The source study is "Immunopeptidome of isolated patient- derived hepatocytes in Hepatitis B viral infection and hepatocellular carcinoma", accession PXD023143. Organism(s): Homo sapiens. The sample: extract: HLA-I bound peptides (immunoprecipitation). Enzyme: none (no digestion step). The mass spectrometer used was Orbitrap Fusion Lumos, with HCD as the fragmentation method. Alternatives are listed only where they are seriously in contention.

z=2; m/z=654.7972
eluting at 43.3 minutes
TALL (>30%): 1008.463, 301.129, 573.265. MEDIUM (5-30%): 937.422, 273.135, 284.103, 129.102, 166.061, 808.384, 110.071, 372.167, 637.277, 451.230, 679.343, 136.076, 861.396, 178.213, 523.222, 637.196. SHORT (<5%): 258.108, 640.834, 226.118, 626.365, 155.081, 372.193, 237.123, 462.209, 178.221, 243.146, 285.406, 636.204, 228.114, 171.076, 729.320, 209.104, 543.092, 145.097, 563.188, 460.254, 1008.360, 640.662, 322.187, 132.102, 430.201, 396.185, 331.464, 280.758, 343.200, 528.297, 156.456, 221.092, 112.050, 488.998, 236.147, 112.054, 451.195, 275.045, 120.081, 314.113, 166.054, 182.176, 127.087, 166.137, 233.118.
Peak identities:
| m/z | ion |
|---|---|
| 322.187 | y2 +RF |
| 451.230 | y3 +E |
| 679.343 | y5 +VE |
| 808.384 | y6 +E |
| 937.422 | y7 +E |
| 1008.463 | y8 +A |
| 573.265 | y9^2 +H |
| 301.129 | b2 +YH |
| 372.167 | b3 +A |
| 729.320 | b6 +EEV |
| 396.185 | y6-NH3^2 |
| 273.135 | a2 |
| 209.104 | int(HA) |
| 110.071 | imm. H |
| 120.081 | imm. F |
| 136.076 | imm. Y |
Best match: YHAEEVEERF
Match confidence: confident
Close rivals: none found
Calculated mass: 1307.5782 Da; Precursor error: +1.2 ppm; Share of listed intensity explained: 59%; Bond coverage: 8 of 9; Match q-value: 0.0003; Observed mass: 1307.580 Da; Order not shown by the fragments: R9-F10